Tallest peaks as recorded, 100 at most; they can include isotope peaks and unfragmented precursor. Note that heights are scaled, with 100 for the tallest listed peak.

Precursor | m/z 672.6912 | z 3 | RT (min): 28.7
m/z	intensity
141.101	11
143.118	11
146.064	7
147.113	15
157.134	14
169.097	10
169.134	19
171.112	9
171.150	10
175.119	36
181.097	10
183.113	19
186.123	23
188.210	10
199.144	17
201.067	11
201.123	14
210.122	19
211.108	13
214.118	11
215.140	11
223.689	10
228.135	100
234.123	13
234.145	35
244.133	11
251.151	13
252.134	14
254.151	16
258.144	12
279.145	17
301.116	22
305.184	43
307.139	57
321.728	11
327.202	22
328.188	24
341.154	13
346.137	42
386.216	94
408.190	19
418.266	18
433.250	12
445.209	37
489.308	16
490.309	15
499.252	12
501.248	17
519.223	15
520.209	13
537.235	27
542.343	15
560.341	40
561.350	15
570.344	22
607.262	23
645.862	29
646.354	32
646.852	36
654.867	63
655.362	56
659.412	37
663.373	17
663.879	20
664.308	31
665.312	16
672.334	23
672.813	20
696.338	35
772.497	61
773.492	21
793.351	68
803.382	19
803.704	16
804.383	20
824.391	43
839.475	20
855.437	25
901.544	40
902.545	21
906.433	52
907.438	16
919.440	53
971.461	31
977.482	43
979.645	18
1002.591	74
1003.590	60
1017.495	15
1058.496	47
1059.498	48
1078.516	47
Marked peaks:
y1: 175.12
y3: 386.22
y7-NH3 2+: 445.21
y4: 501.25
a5: 542.34
b5: 570.34
y5: 664.31
y5 isotope: 665.31
y6: 793.35
b8: 839.48
b16-H2O 2+: 855.44
y7: 906.43
y7 isotope: 907.44
y8: 977.48
y9: 1078.52
Proposed sequence: RKDGIPATVTAIEYDPNR, probability 0.99
Elemental formula: C87H142N26O29; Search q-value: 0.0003; Protein match: Large ribosomal subunit protein uL2 (rplB, B0MGU0); Location: 55-72; Taxon: Anaerostipes caccae; Precursor neutral mass: 2015.052 Da

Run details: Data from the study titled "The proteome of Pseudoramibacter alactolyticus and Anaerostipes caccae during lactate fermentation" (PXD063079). Organisms in this study: Anaerostipes caccae and Pseudoramibacter alactolyticus. Recorded for this sample: material: cells; time: mid-exponential phase. Digest: trypsin. Acquired on Q Exactive with HCD.